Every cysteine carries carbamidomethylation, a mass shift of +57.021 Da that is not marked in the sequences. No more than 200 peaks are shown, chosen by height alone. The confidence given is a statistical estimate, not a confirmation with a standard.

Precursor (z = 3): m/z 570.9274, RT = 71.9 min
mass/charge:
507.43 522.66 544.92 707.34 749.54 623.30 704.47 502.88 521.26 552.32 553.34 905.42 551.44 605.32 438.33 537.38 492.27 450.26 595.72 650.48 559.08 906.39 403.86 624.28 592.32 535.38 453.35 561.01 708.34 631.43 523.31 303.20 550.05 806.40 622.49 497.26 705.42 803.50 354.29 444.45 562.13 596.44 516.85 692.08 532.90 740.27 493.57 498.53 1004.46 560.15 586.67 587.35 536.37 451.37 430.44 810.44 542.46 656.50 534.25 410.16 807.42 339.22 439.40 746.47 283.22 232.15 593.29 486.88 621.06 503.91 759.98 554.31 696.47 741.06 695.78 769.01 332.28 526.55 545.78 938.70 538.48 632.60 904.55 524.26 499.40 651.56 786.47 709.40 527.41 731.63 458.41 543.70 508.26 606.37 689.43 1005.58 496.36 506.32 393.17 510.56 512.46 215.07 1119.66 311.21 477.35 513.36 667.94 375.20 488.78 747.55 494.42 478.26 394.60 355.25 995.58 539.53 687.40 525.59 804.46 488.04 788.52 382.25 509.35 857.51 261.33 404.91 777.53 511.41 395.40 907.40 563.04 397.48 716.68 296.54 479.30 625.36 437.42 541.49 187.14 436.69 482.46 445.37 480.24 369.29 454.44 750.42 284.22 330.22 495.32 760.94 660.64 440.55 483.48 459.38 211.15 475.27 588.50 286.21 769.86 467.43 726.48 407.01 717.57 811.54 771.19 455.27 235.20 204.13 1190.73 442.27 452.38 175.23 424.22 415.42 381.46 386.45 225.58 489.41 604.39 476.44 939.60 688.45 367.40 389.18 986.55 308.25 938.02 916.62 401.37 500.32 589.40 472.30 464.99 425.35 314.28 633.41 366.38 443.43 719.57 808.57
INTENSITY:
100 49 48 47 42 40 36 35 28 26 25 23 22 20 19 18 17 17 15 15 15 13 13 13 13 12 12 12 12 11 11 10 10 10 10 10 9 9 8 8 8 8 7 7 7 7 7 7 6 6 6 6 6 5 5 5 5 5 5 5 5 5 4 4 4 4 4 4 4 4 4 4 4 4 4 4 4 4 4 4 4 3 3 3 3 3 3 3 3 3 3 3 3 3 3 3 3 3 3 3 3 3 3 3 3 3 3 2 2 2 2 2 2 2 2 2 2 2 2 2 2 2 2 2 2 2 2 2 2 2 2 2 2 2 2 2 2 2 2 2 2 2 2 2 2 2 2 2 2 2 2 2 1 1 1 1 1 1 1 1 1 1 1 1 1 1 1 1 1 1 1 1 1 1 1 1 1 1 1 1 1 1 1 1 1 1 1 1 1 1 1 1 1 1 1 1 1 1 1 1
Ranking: unknown

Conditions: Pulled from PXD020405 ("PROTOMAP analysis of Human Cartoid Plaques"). The sample was prepared from Homo sapiens. Conditions of this sample: material: carotid atherosclerotic plaque tissue; clinical group: carotid atherosclerosis; method: SDS-PAGE in-gel tryptic digest, label-free LC-MS/MS; fraction: gel band 9. Proteins were subjected to digestion with trypsin. Frag. method: CID. Fragments were measured at unit resolution, so match them within 0.5 m/z.